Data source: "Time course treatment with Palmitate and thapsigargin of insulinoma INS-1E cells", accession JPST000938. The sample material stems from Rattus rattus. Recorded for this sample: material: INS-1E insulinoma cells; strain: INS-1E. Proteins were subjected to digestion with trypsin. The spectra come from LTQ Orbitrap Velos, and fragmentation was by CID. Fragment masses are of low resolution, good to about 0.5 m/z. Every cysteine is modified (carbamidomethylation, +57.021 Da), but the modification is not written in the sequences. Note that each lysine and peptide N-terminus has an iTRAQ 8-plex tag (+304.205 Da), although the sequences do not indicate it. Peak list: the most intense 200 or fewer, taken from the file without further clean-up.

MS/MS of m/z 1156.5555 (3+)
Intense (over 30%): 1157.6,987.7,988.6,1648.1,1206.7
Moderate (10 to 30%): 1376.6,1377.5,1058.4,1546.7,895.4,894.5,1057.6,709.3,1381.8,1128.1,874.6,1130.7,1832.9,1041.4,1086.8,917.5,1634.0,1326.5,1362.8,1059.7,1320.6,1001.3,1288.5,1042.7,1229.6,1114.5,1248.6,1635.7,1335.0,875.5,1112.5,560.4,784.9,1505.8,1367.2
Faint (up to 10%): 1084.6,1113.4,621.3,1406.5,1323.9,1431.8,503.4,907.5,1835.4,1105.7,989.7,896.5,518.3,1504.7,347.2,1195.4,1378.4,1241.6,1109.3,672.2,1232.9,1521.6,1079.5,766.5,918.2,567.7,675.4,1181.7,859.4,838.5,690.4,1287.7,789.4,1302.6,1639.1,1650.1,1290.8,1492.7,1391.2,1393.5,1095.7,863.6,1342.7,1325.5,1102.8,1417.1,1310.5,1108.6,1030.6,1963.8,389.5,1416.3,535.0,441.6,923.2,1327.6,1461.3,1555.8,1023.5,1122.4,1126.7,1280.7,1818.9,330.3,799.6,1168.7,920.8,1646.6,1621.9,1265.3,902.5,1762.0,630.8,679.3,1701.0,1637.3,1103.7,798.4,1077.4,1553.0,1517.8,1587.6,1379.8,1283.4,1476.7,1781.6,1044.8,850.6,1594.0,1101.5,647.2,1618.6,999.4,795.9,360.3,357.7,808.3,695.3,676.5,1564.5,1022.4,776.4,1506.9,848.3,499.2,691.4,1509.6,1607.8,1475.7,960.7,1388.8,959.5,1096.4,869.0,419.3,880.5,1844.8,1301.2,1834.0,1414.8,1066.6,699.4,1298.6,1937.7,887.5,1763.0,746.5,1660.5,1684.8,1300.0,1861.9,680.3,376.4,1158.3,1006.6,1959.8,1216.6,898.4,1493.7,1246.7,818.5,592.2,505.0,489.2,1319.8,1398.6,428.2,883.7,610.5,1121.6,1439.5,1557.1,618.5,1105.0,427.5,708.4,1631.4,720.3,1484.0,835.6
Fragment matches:
mz,ion
360.3,y3 +GQR
621.3,y5 +TC
708.4,y6 +S
894.5,y8 +GE
1057.6,y9 +Y
1376.6,y12 +GYV
1475.7,y13 +V
1635.7,y14 +C
818.5,y14^2+
918.2,y16^2+ +QA
1546.7,y28^2+
376.4,b1 +A
560.4,b3 +LA
675.4,b4 +D
746.5,b5 +A
874.6,b6 +Q
987.7,b7 +I
1084.6,b8 +P
1634.0,b13
1762.0,b14 +Q
1832.9,b15 +A
1287.7,b21^2+
875.5,b6 isotope
988.6,b7 isotope
1377.5,y12 isotope
1476.7,y13 isotope
1763.0,b14 isotope
1834.0,b15 isotope
Candidate sequences:
- ALADAQIPYSAVEQACVGYVYGESTCGQR (almost certain)
Modifications: only the fixed ones
Calculated mass: 3466.6440 Da
Share of listed intensity explained: 24%
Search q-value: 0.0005